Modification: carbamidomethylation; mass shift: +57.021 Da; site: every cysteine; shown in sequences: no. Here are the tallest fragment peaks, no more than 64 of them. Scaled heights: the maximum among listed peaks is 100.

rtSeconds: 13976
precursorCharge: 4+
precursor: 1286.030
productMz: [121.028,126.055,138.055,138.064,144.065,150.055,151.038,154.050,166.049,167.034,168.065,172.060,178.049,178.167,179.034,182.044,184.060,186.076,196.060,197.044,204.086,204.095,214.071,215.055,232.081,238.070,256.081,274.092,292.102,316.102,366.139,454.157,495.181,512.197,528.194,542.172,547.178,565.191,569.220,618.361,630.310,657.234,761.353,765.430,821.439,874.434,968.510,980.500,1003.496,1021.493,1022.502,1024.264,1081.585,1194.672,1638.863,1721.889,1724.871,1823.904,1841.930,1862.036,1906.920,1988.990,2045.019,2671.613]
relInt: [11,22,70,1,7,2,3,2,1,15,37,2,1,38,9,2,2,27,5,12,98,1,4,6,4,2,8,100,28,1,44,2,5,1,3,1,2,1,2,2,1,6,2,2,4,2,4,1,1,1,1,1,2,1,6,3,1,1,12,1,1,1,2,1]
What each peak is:
618.361: y5
765.430: y6
761.353: b7
874.434: b8
1003.496: b9-H2O
138.055: ox HexNAc fragment
144.065: ox HexNAc fragment
168.065: ox HexNAc-2H2O
186.076: ox HexNAc-H2O
204.086: ox HexNAc
274.092: ox NeuAc-H2O
292.102: ox NeuAc
366.139: ox HexHexNAc
512.197: ox HexHexNAcFuc
528.194: ox Hex2HexNAc
657.234: ox HexHexNAcNeuAc
1638.863: Y0
1841.930: Y1
2045.019: Y2
Candidate sequences:
1. MTQESALIFPFLN(+3501.23)K as its M+1 isotope - 90%
Elemental formula: C210H335N27O117S; Matched intensity: 70%; Bonds covered: 3 of 13; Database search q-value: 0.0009; Residues the ladder does not order: M1-L7, P10-K14

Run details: Conditions of this sample: organism: Mus musculus; material: brain; treatment: untreated; extract: C18 desalting, MAX then HILIC glycopeptide enrichment. Digestion protease: trypsin. Spectra were recorded on Orbitrap Fusion Lumos using HCD fragmentation.